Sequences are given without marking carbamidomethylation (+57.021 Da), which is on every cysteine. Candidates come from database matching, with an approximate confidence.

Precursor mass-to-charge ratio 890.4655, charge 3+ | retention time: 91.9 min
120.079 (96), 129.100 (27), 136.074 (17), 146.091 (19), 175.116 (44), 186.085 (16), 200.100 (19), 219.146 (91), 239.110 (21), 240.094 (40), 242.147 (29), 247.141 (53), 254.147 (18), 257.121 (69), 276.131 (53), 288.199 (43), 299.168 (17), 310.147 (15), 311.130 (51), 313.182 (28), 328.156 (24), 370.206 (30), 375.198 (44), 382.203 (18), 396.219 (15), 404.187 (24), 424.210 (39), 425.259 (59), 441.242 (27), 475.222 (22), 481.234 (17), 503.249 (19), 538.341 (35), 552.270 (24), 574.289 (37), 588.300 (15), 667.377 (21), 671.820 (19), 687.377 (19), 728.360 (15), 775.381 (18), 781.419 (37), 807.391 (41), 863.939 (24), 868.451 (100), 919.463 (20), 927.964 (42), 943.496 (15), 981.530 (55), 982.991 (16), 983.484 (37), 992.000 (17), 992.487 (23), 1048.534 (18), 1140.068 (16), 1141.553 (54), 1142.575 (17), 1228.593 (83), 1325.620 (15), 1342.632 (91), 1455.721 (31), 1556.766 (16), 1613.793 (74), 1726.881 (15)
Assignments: 175.116 = y1 +R, 288.199 = y2 +L, 425.259 = y3 +H, 538.341 = y4 +L, 667.377 = y5 +E, 781.419 = y6 +N, 868.451 = y7 +S, 981.530 = y8 +L, 1141.553 = y9 +C, 1228.593 = y10 +S, 1342.632 = y11 +N, 671.820 = y11(2+), 1455.721 = y12 +L, 728.360 = y12(2+), 1556.766 = y13 +T, 1613.793 = y14 +G, 807.391 = y14(2+), 1726.881 = y15 +I, 863.939 = y15(2+), 927.964 = y17(2+) +GA, 992.000 = y18(2+) +Q, 1048.534 = y19(2+) +L, 247.141 = b2 +VF, 375.198 = b3 +Q, 503.249 = b4 +Q, 574.289 = b5 +A, 687.377 = b6 +L, 943.496 = b9 +QGA, 382.203 = y6-H2O(2+), 1325.620 = y11-NH3, 919.463 = y17-NH3(2+), 982.991 = y18-H2O(2+), 983.484 = y18-NH3(2+), 219.146 = a2, 186.085 = internal QG, 200.100 = internal QA, 242.147 = internal LQ, 257.121 = internal QQ, 276.131 = internal FQ, 299.168 = internal LQG, 313.182 = internal QAL, 328.156 = internal QQA, 370.206 = internal ALQG, 404.187 = internal FQQ, 441.242 = internal QQAL, 475.222 = internal FQQA, 120.079 = imm. F
Top hit: VFQQALQGAIGTLNSCLSNELHLR (prob. 0.99)
Mods: only the fixed ones; Molecular formula: C115H189N35O36S; Calculated monoisotopic mass: 2668.3755 Da; Cleavages seen: 21 of 23; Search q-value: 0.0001; Stretches of unproven order: V1-F2, G8-A9

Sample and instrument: Derived from Arabidopsis thaliana. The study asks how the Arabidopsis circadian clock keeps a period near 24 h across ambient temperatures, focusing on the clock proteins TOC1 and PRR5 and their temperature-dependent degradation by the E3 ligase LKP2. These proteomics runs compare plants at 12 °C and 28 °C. Enzymatic digestion was performed using trypsin. Recorded with HCD fragmentation (instrument: Orbitrap Exploris 480).